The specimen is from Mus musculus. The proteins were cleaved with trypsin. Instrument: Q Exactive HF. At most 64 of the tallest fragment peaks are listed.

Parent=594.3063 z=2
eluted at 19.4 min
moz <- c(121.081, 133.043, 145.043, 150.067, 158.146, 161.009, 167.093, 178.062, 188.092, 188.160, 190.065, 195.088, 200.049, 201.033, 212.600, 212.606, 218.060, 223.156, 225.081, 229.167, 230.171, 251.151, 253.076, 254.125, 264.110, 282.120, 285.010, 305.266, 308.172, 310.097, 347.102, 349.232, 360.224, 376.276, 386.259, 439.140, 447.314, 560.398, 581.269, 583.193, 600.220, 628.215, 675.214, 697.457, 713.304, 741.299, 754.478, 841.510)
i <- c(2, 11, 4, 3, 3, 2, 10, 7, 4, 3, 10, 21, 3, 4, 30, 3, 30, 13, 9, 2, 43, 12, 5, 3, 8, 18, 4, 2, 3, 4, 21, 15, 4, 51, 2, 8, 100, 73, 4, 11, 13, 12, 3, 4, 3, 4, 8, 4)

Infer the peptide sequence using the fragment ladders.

Given a precursor m/z of 594.3063 and a charge of 2+, the neutral mass equals 1186.598 Da.

y fragments, read from the C-terminus, starting with one water and one proton (19.018):
y1 376.276: +357.258 = K(+229.16)
y2 447.314: +71.038 = A
y3 560.398: +113.084 = L/I
y4 697.457: +137.059 = H
y5 754.478: +57.021 = G
y6 841.510: +87.032 = S
Gap from the last y ion to MH+: 346.10 = a gap (could be C(+57.02) + W, in either order)

Here is the b series, read from the N-terminus and starting from a proton (1.007):
b2 218.060: +217.053 = a gap (could be C(+57.02) + G, in either order)
b3 347.102: +129.042 = E
b 628.215: +281.113 = residues not identified by this step
b 741.299: +113.084 = L/I
From the end of the b ladder to the whole peptide (MH+, less water): 428.30 = a gap (could be A + K(+229.16), in either order)

Putting the steps together: {217.053}ESGHLAK(tmt). This is not a full sequence. L is written for L/I.

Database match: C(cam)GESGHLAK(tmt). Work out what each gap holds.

C(cam)G weighs 217.052, for the gap of 217.053.
Peptide mass: 1186.597 Da (calculated).

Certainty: confident
Annotated peaks: 133.043 (a1); 167.093 (int GH-CO); 190.065 (a2); 195.088 (int GH); 200.049 (b2-H2O); 218.060 (b2); 223.156 (int HL-CO); 230.171 (tag ion); 251.151 (int HL); 264.110 (int SGH-H2O); 282.120 (int SGH); 308.172 (int GHL); 347.102 (b3); 349.232 (y4 2+); 376.276 (y1); 447.314 (y2); 560.398 (y3); 600.220 (a6); 628.215 (b6); 697.457 (y4); 713.304 (a7); 741.299 (b7); 754.478 (y5); 841.510 (y6)